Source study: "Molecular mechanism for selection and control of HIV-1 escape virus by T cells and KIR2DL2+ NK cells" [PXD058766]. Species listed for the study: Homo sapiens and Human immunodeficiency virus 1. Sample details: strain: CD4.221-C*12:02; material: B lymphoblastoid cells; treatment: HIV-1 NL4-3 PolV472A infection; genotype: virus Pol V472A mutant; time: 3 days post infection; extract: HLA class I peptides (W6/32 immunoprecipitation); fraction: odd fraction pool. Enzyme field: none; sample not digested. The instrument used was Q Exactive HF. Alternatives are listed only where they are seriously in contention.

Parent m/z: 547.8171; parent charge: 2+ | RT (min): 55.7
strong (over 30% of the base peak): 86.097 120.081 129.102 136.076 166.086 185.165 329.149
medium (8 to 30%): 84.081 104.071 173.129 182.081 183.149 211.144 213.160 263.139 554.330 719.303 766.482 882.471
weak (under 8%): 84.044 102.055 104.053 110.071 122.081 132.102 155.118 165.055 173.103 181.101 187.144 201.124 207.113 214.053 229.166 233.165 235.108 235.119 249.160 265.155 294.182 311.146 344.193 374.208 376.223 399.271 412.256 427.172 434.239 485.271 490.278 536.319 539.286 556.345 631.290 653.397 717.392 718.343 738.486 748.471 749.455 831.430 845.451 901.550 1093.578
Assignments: 166.09 (y_1 +F) | 329.15 (y_2 +Y) | 539.29 (y_4 +PL) | 882.47 (y_7 +KNT) | 213.16 (b_2 +VI) | 556.35 (b_5 +KNT) | 653.40 (b_6 +P) | 766.48 (b_7 +L) | 748.47 (b_7-H2O) | 749.46 (b_7-NH3) | 185.17 (a_2) | 738.49 (a_7) | 183.15 (internal PL-CO) | 211.14 (internal PL) | 344.19 (internal KNT) | 374.21 (internal PLY) | 84.08 (K-NH3 immonium) | 86.10 (L/I immonium) | 120.08 (F immonium) | 136.08 (Y immonium)
Interpretation: VIKNTPLYF
Conf.: firm, 99%
Not ruled out: none in contention
Modified residues: none
Chemical formula: C54H83N11O13
Theoretical neutral mass: 1093.6172 Da
Intensity explained: 68%
Backbone bonds with an ion: 5 of 8
Taxon: Homo sapiens
Neutral mass: 1093.620 Da
Residues the ladder does not order: V1-I2, K3-T5